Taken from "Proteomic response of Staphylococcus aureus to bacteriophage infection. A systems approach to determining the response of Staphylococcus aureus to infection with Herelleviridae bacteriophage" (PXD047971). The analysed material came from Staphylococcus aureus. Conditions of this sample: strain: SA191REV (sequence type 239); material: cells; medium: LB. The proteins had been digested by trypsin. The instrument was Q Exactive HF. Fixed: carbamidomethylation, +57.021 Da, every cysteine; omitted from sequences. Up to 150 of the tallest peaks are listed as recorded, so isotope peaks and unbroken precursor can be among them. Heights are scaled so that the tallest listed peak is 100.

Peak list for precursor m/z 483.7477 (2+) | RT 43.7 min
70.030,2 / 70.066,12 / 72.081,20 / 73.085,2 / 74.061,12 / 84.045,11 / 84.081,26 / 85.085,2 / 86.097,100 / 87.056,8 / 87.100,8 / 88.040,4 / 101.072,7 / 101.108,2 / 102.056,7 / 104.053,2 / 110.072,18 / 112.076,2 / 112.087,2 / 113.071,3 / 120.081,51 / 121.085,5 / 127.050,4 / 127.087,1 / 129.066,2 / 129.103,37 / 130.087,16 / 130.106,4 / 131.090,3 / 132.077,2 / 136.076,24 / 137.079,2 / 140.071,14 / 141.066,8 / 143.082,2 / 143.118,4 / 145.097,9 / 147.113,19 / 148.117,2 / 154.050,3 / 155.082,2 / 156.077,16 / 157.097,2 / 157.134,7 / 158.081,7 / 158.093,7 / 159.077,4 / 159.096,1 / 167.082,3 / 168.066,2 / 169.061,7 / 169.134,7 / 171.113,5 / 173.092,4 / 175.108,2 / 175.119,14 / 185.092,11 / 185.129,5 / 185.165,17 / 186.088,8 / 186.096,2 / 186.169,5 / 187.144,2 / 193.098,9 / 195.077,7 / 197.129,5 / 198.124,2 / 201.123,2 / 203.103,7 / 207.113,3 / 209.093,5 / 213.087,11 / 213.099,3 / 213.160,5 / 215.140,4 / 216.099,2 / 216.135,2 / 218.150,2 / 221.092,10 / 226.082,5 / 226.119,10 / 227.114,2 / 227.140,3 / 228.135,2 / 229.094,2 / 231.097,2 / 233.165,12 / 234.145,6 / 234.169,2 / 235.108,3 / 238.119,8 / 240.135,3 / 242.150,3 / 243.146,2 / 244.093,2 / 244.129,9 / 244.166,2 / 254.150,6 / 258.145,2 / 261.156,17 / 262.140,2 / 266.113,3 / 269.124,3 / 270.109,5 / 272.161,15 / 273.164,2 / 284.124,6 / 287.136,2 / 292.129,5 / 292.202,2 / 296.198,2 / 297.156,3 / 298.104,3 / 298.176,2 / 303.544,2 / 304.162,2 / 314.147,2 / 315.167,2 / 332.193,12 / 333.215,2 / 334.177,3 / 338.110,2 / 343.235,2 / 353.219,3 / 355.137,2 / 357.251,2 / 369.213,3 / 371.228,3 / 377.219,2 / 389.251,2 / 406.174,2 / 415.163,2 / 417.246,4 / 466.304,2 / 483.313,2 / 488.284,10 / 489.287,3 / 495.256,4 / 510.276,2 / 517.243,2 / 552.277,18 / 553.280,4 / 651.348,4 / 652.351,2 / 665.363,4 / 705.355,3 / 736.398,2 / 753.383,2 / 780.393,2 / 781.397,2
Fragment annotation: y(1) +K (147.113), y(2) +N (261.156), y(3) +A (332.193), y(4) +Y (495.256), y(5) +G (552.277), y(6) +L (665.363), y(7) +A (736.398), b(2) +ET (231.097), y(1)-H2O (129.103), y(1)-NH3 (130.087), y(2)-H2O (243.146), y(2)-NH3 (244.129), y(3)-NH3 (315.167), b(2)-H2O (213.087), b(3)-H2O (284.124), a(1) (102.056), a(2) (203.103), int ALG (242.150), int GYA (292.129), int LGY (334.177), int GYAN (406.174), imm T (74.061), imm E-H2O (84.045), imm K-NH3 (84.081), imm L/I (86.097), imm N (87.056), imm K (101.108), imm Y (136.076), imm K-NH3 iso1 (85.085), imm L/I iso1 (87.100), y(1)-H2O iso1 (130.106), y(1)-NH3 iso1 (131.090), imm Y iso1 (137.079), y(1) iso1 (148.117), y(5) iso1 (553.280)
Candidate: ETALGYANK
Match confidence: secure, 99%
Modified residues: none
Formula: C42H67N11O15
Share of listed intensity explained: 41%
Bond coverage: 7 of 8
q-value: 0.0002
Measured neutral mass: 965.481 Da
Order taken from the database: E1-T2
Likely interfering peptide: ANEYAIER (2+, m/z 483.24): y(1) (175.119), b(2) (186.088), y(2) (304.162), y(3) (417.246), y(4) (488.284), y(5) (651.348), y(6) (780.393)